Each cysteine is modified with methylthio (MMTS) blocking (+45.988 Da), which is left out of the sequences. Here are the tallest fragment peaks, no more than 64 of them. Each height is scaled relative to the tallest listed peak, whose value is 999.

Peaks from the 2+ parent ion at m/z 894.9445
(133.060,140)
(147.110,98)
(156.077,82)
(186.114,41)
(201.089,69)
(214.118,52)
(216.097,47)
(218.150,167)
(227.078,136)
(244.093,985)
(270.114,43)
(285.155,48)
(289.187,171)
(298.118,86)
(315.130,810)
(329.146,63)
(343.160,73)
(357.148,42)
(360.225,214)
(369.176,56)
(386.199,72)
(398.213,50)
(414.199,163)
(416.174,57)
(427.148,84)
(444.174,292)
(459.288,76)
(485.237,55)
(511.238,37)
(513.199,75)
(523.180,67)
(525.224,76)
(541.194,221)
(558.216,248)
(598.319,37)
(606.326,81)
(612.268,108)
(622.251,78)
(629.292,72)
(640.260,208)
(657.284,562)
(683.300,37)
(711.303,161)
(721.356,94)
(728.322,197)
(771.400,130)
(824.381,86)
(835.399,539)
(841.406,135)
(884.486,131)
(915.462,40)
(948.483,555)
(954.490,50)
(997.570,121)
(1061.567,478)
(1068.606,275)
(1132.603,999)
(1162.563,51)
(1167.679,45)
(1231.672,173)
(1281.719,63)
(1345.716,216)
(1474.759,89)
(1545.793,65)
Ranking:
- DQAENVALINDM[Oxidation]VAAAK [0.99]
Modified residues: oxidation on M12
Theoretical neutral mass: 1787.8724 Da
Error: +1.2 ppm
Intensity explained: 85%
Cleavages seen: 14 of 16
Protein: Lysozyme-1 (lys-1, G3C8W1)
Residues: 132-148
Species: Heligmosomoides polygyrus
Neutral mass: 1787.874 Da
Stretches of unproven order: D1-Q2, A16-K17
Annotated peaks: 218.15 [y2]; 289.19 [y3]; 360.23 [y4]; 459.29 [y5]; 606.33 [y6]; 721.36 [y7]; 835.40 [y8]; 948.48 [y9]; 1061.57 [y10]; 1132.60 [y11]; 1231.67 [y12]; 1345.72 [y13]; 1474.76 [y14]; 1545.79 [y15]; 244.09 [b2]; 315.13 [b3]; 444.17 [b4]; 558.22 [b5]; 657.28 [b6]; 728.32 [b7]; 841.41 [b8]; 954.49 [b9]; 771.40 [y8-CH4SO]; 884.49 [y9-CH4SO]; 997.57 [y10-CH4SO]; 1068.61 [y11-CH4SO]; 1167.68 [y12-CH4SO]; 1281.72 [y13-CH4SO]; 427.15 [b4-NH3]; 541.19 [b5-NH3]; 640.26 [b6-NH3]; 824.38 [b8-NH3]; 216.10 [a2]; 416.17 [a4]; 629.29 [a6]; 201.09 [int. AE]; 214.12 [int. NV]; 285.16 [int. NVA]; 329.15 [int. QAE]; 343.16 [int. ENV]; 414.20 [int. AENV]

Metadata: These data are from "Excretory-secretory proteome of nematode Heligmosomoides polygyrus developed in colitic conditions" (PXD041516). The sample under study is from Heligmosomoides polygyrus bakeri. Sample conditions: material: excretory-secretory products; time: L4 stage (6 days post infection). The digest was prepared with trypsin. Instrument | LTQ Orbitrap Elite.